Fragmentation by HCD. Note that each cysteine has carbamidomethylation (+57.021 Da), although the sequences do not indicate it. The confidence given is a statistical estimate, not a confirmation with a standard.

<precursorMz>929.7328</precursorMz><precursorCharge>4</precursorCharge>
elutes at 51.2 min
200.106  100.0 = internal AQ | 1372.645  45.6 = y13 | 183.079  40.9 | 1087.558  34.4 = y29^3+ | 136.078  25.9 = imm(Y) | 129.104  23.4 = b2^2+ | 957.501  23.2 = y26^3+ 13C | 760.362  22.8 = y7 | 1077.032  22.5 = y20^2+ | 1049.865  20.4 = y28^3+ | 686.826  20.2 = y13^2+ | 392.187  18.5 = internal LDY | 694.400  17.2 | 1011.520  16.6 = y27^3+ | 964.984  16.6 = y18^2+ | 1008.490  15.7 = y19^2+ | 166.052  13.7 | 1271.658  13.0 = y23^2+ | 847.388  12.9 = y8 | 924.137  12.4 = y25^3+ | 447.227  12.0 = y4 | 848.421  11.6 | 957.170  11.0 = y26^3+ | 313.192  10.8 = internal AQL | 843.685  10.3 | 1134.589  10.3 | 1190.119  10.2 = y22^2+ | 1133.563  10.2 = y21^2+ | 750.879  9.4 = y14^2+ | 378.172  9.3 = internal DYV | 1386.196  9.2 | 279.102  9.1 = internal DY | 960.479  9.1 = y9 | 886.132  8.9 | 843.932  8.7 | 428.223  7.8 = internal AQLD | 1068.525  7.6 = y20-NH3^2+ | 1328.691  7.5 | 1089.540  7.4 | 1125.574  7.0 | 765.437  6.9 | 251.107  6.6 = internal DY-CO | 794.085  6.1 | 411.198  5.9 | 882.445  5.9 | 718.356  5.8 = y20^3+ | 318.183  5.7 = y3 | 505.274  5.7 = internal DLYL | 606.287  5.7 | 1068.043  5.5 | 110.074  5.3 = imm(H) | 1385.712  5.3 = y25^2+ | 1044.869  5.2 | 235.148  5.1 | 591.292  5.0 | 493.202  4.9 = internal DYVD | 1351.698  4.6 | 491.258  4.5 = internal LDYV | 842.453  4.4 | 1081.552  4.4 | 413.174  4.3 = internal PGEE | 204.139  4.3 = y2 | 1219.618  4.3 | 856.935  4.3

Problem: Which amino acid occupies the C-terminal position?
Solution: It is lysine (K).

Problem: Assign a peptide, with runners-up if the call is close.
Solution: KKAQLDYVDLYLIHSPMSLKPGEELSPTDENGK
How sure: confident, 99%
Could also be: none close

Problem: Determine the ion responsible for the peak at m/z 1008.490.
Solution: You are looking at y19^2+ at m/z 1008.490, which corresponds to the last 19 residues (SPMSLKPGEELSPTDENGK), charge 2+.